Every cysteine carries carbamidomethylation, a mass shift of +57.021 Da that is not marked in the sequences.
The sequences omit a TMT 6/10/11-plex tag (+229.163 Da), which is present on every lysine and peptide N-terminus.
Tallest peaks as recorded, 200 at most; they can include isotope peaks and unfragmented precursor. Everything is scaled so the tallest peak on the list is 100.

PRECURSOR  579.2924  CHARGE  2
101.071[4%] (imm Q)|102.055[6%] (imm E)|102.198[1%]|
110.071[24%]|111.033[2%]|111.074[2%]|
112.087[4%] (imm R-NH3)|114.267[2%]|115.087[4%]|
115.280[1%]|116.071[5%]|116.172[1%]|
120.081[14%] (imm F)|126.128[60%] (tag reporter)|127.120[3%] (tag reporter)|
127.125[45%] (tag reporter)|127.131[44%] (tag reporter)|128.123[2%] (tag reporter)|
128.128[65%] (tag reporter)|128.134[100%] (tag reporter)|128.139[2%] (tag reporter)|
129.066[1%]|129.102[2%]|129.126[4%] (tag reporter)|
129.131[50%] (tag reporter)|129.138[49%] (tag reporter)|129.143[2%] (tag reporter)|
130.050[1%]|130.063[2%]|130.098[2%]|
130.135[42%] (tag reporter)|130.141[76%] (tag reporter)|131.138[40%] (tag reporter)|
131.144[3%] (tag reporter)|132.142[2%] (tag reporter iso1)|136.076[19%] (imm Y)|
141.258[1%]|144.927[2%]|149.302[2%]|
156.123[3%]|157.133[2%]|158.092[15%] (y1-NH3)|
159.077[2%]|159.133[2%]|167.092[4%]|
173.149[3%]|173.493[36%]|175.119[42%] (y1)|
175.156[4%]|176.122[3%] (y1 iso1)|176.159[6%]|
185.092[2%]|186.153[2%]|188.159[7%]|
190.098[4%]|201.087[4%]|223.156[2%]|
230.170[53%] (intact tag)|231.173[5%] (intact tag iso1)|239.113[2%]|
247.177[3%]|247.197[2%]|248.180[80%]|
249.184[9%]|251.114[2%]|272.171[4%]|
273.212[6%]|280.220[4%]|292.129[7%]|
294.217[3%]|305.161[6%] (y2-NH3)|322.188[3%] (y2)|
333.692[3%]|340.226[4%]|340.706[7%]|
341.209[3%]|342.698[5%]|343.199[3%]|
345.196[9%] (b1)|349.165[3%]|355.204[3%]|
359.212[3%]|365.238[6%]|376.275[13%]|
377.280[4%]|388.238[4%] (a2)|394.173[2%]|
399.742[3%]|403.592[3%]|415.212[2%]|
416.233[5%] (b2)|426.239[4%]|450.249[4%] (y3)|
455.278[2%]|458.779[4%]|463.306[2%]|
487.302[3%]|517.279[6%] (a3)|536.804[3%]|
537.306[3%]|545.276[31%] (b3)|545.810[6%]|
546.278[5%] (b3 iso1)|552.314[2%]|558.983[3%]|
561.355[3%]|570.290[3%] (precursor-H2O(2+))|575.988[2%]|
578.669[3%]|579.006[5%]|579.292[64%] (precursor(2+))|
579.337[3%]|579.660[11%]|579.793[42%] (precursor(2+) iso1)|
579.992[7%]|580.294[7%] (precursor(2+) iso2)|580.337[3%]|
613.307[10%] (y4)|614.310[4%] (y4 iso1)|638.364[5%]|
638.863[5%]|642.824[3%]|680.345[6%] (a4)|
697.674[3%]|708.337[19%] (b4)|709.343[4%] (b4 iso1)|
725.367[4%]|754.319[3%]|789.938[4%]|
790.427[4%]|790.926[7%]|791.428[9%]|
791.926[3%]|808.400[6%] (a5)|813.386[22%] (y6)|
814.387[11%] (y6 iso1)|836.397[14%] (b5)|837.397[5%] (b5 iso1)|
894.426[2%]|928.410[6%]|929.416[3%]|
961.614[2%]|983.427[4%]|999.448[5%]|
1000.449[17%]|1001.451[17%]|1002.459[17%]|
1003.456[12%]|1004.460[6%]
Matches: {"DAEYQFR": "99%"}
Chemical formula: C49[13C]4H77N12[15N]O16
Calculated mass: 1156.5716 Da
Intensity explained: 66%
Order taken from the database: none

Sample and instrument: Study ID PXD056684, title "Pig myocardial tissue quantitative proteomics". The sample was prepared from Sus scrofa domesticus. Sample details: strain: Large White; material: myocardial tissue. Digestion of the proteins employed trypsin. Peptides were fragmented with HCD and the spectra were recorded on Orbitrap Fusion.